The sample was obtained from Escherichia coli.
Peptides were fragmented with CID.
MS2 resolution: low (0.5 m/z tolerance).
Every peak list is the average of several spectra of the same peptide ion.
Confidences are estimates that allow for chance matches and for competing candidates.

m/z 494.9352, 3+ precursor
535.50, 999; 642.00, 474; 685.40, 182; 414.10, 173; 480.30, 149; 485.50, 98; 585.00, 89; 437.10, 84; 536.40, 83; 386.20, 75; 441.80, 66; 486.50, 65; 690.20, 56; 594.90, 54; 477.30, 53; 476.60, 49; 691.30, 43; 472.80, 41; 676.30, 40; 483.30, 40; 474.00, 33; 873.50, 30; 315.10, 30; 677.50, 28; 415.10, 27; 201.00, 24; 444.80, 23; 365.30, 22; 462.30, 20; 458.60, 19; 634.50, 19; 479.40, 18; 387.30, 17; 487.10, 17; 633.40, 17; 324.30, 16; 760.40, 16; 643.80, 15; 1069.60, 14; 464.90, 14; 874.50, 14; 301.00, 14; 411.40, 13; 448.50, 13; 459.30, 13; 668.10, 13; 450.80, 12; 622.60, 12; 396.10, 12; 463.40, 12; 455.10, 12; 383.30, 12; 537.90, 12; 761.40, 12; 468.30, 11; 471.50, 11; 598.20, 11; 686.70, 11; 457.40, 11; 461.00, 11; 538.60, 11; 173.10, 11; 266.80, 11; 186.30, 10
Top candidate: ISNVPVPEDKQTR
Confidence in the match: 99%
Monoisotopic mass: 1481.7838 Da; Explained intensity: 61%; Backbone bonds with an ion: 5 of 12; Protein: Uncharacterized sulfatase YdeN (ydeN, P77318); Protein positions: 189-201; Species: Escherichia coli
Labelled peaks: [(201.00, "b2"), (315.10, "b3"), (414.10, "b4"), (415.10, "b4 iso1"), (437.10, "y7^2"), (483.30, "a5"), (535.50, "y9^2"), (585.00, "y10^2"), (642.00, "y11^2"), (676.30, "y12-H2O^2"), (685.40, "y12^2"), (873.50, "y7"), (874.50, "y7 iso1")]